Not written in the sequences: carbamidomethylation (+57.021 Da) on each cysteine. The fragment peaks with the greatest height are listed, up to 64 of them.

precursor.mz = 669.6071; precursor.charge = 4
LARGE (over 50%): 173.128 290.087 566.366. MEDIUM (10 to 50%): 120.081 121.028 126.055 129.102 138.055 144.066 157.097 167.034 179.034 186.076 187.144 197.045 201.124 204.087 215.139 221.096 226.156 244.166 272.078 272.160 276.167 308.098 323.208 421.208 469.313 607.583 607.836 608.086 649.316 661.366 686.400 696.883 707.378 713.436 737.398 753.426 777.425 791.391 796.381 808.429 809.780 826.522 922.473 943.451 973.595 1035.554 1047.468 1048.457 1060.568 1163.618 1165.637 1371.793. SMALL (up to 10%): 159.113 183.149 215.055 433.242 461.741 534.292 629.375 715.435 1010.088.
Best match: M(+15.99)TPPLPARVDFSLAGALNAGFKETR
Estimated probability: 0.90
Close rivals: none found
Share of listed intensity explained: 22%; Bonds covered: 9 of 24; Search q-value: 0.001; Protein's organism: Rattus norvegicus; Measured neutral mass: 2674.399 Da; Residues the ladder does not order: M1-T2, P4-L5, P6-A14, G15-A16, G20-E23, T24-R25
Assigned peaks: imm. F 120.081; y8+ 922.473; y6+ 737.398; y23++++ isotope 607.836; y22+++ 777.425; y23+++ 809.780; y2+ 276.167; y23++++ 2nd isotope 608.086; y7+ 808.429; a2+ 221.096; y11+ 1163.618; y23++++ 607.583; y20+++ 707.378; y20++ 1060.568; y9+ 1035.554; y22++ 1165.637; y8++ 461.741

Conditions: The sample under study is from Rattus norvegicus. Enzymatic digestion was performed using trypsin. Fragmentation was carried out by HCD, with Orbitrap Exploris 480 as the instrument.